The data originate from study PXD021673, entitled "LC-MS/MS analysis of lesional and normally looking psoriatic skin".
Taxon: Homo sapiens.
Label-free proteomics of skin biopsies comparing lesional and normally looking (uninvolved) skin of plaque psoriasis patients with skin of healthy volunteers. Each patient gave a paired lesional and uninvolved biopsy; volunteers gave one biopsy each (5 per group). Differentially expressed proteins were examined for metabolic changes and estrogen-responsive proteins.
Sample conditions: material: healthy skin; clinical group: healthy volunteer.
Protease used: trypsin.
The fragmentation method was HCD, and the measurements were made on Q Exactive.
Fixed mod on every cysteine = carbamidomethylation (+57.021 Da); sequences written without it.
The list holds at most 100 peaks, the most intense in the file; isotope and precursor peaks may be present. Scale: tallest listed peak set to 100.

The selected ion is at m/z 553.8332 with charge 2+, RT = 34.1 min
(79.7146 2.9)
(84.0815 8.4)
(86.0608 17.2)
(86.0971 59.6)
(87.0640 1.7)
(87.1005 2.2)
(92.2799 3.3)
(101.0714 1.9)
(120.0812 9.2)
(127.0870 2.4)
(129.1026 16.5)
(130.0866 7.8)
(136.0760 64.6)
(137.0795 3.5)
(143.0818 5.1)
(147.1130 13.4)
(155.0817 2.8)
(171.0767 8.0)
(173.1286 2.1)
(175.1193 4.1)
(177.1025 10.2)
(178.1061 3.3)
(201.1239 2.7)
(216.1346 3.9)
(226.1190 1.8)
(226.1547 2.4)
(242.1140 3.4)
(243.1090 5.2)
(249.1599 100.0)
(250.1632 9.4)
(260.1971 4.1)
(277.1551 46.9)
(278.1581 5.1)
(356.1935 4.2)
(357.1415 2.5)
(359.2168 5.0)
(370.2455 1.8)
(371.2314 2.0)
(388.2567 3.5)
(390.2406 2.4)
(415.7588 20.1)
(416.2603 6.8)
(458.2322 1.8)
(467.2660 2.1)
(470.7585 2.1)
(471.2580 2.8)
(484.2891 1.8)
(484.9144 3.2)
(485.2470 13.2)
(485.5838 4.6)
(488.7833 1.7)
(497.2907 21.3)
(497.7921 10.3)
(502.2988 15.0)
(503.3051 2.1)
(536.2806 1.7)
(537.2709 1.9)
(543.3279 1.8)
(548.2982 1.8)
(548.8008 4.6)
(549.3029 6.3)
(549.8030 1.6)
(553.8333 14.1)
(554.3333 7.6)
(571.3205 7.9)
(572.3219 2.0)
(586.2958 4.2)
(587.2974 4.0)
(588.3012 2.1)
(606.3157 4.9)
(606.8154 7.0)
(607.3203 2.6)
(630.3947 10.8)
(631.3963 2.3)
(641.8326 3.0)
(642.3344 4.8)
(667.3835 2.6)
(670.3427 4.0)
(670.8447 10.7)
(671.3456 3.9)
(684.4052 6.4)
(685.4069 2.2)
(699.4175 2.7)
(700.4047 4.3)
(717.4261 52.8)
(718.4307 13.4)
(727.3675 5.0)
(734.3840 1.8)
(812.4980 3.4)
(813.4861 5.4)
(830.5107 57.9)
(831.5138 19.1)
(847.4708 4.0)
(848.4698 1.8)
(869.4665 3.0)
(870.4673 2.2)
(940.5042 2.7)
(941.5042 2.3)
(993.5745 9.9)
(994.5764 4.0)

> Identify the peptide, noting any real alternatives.
LYLSKNQLK 99%

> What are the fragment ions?
84.0815: Imm-K-NH3, 86.0971: Imm-L/I, 87.1005: Imm-L/I iso1, 101.0714: Imm-Q, 129.1026: y1-H2O, 130.0866: y1-NH3, 136.0760: Imm-Y, 137.0795: Imm-Y iso1, 147.1130: y1, 173.1286: internal LS-CO, 201.1239: internal LS, 216.1346: internal SK, 243.1090: internal NQ, 249.1599: a2, 250.1632: a2 iso1, 260.1971: y2, 277.1551: b2, 278.1581: b2 iso1, 356.1935: internal NQL, 359.2168: y6 2+, 370.2455: y3-H2O, 371.2314: y3-NH3, 388.2567: y3, 390.2406: b3, 415.7588: y7 2+, 416.2603: y7 2+ iso1, 484.2891: y4-H2O, 497.2907: y8 2+, 497.7921: y8 2+ iso1, 502.2988: y4, 503.3051: y4 iso1, 553.8333: precursor 2+, 554.3333: precursor 2+ iso1, 630.3947: y5, 631.3963: y5 iso1, 699.4175: y6-H2O, 700.4047: y6-NH3, 717.4261: y6, 718.4307: y6 iso1, 812.4980: y7-H2O, 813.4861: y7-NH3, 830.5107: y7, 831.5138: y7 iso1, 847.4708: b7, 848.4698: b7 iso1, 993.5745: y8, 994.5764: y8 iso1

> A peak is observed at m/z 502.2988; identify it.
The annotation at m/z 502.2988 is y4, which stands for the last 4 residues (NQLK), charge 1+.